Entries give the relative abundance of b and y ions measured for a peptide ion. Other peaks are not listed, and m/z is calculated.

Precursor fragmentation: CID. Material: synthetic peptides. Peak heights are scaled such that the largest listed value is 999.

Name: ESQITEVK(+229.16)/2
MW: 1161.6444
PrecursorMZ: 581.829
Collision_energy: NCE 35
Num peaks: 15
345.1405 140 b3
353.2209 20 y4^2+
376.2757 999 y1
409.7629 40 y5^2+
458.2245 220 b4
473.7922 120 y6^2+
475.3441 799 y2
517.3082 220 y7^2+
559.2722 719 b5
604.3867 390 y3
688.3148 270 b6
705.4344 679 y4
787.3832 360 b7
818.5185 170 y5
946.5771 20 y6

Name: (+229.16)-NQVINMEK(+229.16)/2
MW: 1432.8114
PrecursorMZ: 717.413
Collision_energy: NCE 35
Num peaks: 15
344.2131 260 b1
375.7045 30 y4^2+
376.2757 470 y1
472.2717 639 b2
505.3183 260 y2
571.3401 779 b3
636.3588 300 y3
684.4242 689 b4
750.4017 749 y4
798.4671 350 b5
863.4858 999 y5
929.5076 230 b6
962.5542 430 y6
1058.5502 370 b7
1090.6128 210 y7

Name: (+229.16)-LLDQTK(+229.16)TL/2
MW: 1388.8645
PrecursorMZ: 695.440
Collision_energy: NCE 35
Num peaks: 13
343.2543 227 b1
456.3383 159 b2
524.3160 45 y7^2+
571.3653 999 b3
579.3683 409 b6^2+
590.4075 102 y3
629.8922 284 b7^2+
691.4551 11 y4
699.4238 23 b4
800.4716 68 b5
819.5137 704 y5
934.5406 238 y6
1047.6248 318 y7

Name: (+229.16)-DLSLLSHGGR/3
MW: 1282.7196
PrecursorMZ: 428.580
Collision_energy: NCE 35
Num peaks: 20
175.1190 90 y1
213.6140 410 y4^2+
232.1404 30 y2
257.1300 420 y5^2+
289.1619 639 y3
313.6721 290 y6^2+
345.1971 70 b1
370.2141 60 y7^2+
413.7301 120 y8^2+
426.2208 60 y4
458.2812 30 b2
470.2722 100 y9^2+
498.2898 190 b7^2+
513.2528 999 y5
545.3132 260 b3
555.3113 10 b9^2+
626.3369 190 y6
658.3973 979 b4
771.4814 210 b5
858.5134 120 b6

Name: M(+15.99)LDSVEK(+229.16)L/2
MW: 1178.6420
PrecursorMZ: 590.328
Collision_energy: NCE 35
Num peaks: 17
261.1267 90 b2
359.2390 50 y4^2+
376.1537 100 b3
402.7551 30 y5^2+
460.2685 20 y6^2+
463.1857 70 b4
489.3598 809 y2
516.8105 60 y7^2+
524.7809 999 b7^2+
562.2542 140 b5
618.4024 509 y3
691.2967 80 b6
717.4708 100 y4
804.5028 130 y5
919.5298 180 y6
1032.6139 10 y7
1048.5546 10 b7

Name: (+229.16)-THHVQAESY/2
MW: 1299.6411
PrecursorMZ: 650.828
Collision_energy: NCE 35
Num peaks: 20
269.1132 50 y2
331.2179 30 b1
352.7057 130 b4^2+
398.1558 30 y3
416.7350 440 b5^2+
452.2535 440 b6^2+
468.2768 150 b2
469.1929 140 y4
485.7225 60 y8^2+
516.7748 999 b7^2+
560.2908 689 b8^2+
597.2515 210 y5
605.3357 330 b3
696.3199 40 y6
704.4041 460 b4
832.4627 140 b5
833.3788 140 y7
903.4998 60 b6
970.4377 10 y8
1032.5424 20 b7

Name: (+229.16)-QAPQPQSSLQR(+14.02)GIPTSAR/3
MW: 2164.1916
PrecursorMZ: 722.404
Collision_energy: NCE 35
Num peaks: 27
358.2288 270 b1
429.2659 300 b2
526.3187 10 b3
531.2885 130 y5
556.8304 20 y10^2+
600.3464 30 y11^2+
643.8624 20 y12^2+
644.3726 30 y6
654.3773 410 b4
701.3940 180 y7
707.8917 150 y13^2+
756.4181 190 y14^2+
761.4204 60 b12^2+
817.9624 240 b13^2+
820.4474 30 y15^2+
868.9738 999 y16^2+
871.5108 20 y8
879.4886 50 b6
904.4923 639 y17^2+
917.0126 30 b15^2+
960.5287 140 b16^2+
966.5206 50 b7
996.0472 150 b17^2+
999.5694 20 y9
1053.5526 20 b8
1166.6367 30 b9
1294.6953 10 b10

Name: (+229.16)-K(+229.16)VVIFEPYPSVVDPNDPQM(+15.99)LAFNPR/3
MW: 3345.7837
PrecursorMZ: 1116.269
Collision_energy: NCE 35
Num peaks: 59
343.7519 30 b2^2+
386.2146 90 y3
393.2861 80 b3^2+
449.8281 90 b4^2+
523.3624 80 b5^2+
533.2831 150 y4
545.2791 60 y9^2+
587.4281 410 b1
602.7926 20 y10^2+
604.3202 180 y5
636.4100 330 b7^2+
659.8141 10 y11^2+
686.4965 40 b2
708.3405 270 y12^2+
717.9417 639 b8^2+
765.8539 190 y13^2+
785.5649 90 b3
809.9841 150 b10^2+
815.3881 50 y14^2+
859.5183 270 b11^2+
864.4396 70 y7
898.6490 140 b4
908.4384 20 y16^2+
909.0525 759 b12^2+
956.9647 270 y17^2+
966.5660 999 b13^2+
992.4982 10 y8
1015.0923 50 b14^2+
1038.4963 10 y18^2+
1045.7174 150 b5
1072.1138 60 b15^2+
1087.0228 150 y19^2+
1089.5510 619 y9
1129.6273 210 b16^2+
1174.7600 729 b6
1204.5779 110 y10
1225.0782 20 y21^2+
1242.1830 60 b18^2+
1271.8127 20 b7
1281.6204 10 y22^2+
1315.7007 70 b19^2+
1318.6208 30 y11
1372.2427 90 b20^2+
1407.7612 120 b21^2+
1415.6736 899 y12
1434.8761 689 b8
1481.2954 280 b22^2+
1530.7006 539 y13
1531.9288 290 b9
1538.3169 529 b23^2+
1586.8433 20 b24^2+
1618.9609 30 b10
1629.7689 260 y14
1718.0293 60 b11
1728.8374 30 y15
1815.8694 40 y16
1817.0977 130 b12
1912.9221 130 y17
1932.1246 200 b13

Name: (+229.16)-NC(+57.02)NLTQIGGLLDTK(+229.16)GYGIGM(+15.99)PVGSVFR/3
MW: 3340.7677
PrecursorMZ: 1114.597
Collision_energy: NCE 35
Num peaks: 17
907.4952 999 y15^2+
908.4658 400 y8
960.4771 200 b6
994.0560 599 b14^2+
1022.5667 400 b15^2+
1073.5610 400 b7
1078.5714 799 y10
1104.0984 400 b16^2+
1132.6091 200 b17^2+
1135.5929 400 y11
1189.1511 200 b18^2+
1191.6562 200 y21^2+
1291.1796 400 b20^2+
1306.2094 200 y23^2+
1355.6776 400 y13
1528.7991 799 b12
1584.3353 400 b26^2+

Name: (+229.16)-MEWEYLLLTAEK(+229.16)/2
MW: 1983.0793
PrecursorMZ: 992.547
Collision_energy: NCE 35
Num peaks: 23
361.2107 116 b1
376.2757 389 y1
490.2533 421 b2
505.3183 263 y2
576.3555 421 y3
676.3326 242 b3
677.4031 999 y4
747.9239 32 y10^2+
790.4872 841 y5
805.3752 652 b4
812.4452 21 y11^2+
903.5712 589 y6
968.4385 410 b5
1016.6553 294 y7
1081.5226 589 b6
1179.7186 410 y8
1194.6067 505 b7
1307.6907 242 b8
1308.7612 810 y9
1408.7384 95 b9
1494.8406 137 y10
1608.8181 21 b11
1623.8832 42 y11

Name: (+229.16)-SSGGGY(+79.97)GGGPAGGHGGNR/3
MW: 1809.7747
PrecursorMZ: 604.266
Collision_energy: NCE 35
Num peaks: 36
175.1190 20 y1
270.6355 50 y5^2+
289.1619 10 y2
299.1462 70 y6^2+
317.2022 50 b1
327.6570 270 y7^2+
346.1833 150 y3
363.1755 130 y8^2+
403.2048 549 y4
404.2343 300 b2
411.7019 629 y9^2+
440.2126 350 y10^2+
461.2557 10 b3
468.7234 100 y11^2+
497.2341 100 y12^2+
518.2772 70 b4
540.2637 330 y5
575.2986 270 b5
597.2852 310 y6
654.3066 999 y7
675.7704 120 y15^2+
704.2811 370 y16^2+
704.7958 150 b14^2+
725.3438 230 y8
733.3066 150 b15^2+
761.8173 80 b16^2+
818.3283 200 b6
818.8388 190 b17^2+
822.3965 310 y9
875.3498 130 b7
879.4180 20 y10
932.3712 220 b8
989.3927 430 b9
993.4609 70 y12
1157.4825 160 b11
1214.5040 30 b12